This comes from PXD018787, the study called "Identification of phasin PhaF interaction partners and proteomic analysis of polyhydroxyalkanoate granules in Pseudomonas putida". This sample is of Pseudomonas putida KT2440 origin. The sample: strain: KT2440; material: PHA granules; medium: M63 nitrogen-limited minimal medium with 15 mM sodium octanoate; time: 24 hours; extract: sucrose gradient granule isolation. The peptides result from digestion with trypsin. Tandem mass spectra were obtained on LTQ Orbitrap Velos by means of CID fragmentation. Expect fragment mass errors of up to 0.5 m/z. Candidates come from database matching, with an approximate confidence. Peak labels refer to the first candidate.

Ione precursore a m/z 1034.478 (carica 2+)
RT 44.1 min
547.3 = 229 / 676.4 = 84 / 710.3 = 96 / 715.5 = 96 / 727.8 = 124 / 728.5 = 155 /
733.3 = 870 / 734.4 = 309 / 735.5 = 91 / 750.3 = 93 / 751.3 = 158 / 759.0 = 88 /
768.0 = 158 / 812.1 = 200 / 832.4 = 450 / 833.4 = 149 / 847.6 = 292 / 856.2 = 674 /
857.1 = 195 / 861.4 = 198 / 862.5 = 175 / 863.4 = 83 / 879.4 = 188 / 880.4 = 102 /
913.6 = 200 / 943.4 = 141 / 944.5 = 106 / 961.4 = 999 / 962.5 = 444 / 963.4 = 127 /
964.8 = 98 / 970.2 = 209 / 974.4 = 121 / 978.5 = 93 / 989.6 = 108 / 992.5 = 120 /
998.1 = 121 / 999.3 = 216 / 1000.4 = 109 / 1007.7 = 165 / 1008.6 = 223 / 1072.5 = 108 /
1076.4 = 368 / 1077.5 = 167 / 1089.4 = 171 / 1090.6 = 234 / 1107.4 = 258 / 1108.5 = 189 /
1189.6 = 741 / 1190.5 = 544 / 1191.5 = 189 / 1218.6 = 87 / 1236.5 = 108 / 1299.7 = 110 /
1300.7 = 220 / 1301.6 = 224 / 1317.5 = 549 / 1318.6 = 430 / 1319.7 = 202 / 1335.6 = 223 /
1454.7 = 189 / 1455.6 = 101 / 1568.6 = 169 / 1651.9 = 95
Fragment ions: 547.3 is y4, 676.4 is y5, 733.3 is y6, 734.4 is y6 iso1, 751.3 is b7, 832.4 is y7, 833.4 is y7 iso1, 856.2 is y15^2, 861.4 is b8-H2O, 879.4 is b8, 880.4 is b8 iso1, 913.6 is y16^2, 943.4 is y8-H2O, 961.4 is y8, 962.5 is y8 iso1, 970.2 is y17^2, 974.4 is b9-H2O, 992.5 is b9, 1076.4 is y9, 1077.5 is y9 iso1, 1089.4 is b10-H2O, 1090.6 is b10-NH3, 1107.4 is b10, 1108.5 is b10 iso1, 1189.6 is y10, 1190.5 is y10 iso1, 1218.6 is b11-H2O, 1236.5 is b11, 1317.5 is y11, 1318.6 is y11 iso1, 1335.6 is b12, 1454.7 is y12, 1455.6 is y12 iso1, 1568.6 is y13
Possible identities:
#1 ELDAANHQLDEVGEE[+57.0215]VSR | tentative, 60%
#2 ELDAANHQLDEVGE[+57.0215]EVSR | speculative, 15%
#3 another sequence or form | speculative, 25%